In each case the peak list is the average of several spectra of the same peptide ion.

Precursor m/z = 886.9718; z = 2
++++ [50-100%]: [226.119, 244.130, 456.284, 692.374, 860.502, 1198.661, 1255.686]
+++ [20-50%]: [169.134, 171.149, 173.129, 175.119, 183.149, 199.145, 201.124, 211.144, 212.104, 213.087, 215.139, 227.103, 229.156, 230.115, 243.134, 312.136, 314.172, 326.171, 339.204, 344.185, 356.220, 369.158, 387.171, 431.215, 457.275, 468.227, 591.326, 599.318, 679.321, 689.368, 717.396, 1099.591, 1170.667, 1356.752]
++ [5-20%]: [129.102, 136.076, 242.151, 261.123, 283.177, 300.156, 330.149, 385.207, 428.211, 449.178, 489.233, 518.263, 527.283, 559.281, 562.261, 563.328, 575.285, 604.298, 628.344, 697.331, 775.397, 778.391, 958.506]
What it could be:
1) RASYITPVPGGVGPMTVA (prob. 0.90)
Chemical formula: C79H129N21O23S
Theoretical neutral mass: 1771.9291 Da
Share of listed intensity explained: 23%
Fragment annotation: 518.263 y5, 575.285 y6, 591.326 b5, 692.374 b6, 1099.591 b11, 1198.661 b12, 1255.686 b13, 628.344 b13(2+), 563.328 a5, 1170.667 a12, 136.076 imm. Y

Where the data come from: The specimen is from Escherichia coli. Fragmented by HCD.